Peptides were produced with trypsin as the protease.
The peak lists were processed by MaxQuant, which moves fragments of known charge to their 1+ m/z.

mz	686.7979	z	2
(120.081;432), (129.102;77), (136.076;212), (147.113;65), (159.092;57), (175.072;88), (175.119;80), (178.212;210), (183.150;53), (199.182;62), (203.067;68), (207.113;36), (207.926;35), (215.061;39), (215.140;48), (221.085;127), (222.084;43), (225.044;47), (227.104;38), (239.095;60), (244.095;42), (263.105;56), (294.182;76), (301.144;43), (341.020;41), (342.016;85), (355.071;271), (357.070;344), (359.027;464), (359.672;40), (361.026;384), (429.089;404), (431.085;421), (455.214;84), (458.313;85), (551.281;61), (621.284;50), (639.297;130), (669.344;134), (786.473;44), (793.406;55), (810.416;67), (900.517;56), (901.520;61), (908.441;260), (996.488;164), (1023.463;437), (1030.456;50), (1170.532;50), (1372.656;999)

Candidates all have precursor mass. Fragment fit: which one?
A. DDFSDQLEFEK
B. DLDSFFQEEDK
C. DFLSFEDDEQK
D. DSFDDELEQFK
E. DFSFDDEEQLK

D, peptide DSFDDELEQFK.

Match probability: 99%
Fragment matches:
imm(F): 120.081
y1-H2O: 129.102
y1: 147.113
a2: 175.072
b2: 203.067
y2: 294.182
y4: 551.281
y6: 793.406
y7: 908.441
y8: 1023.463
y9: 1170.532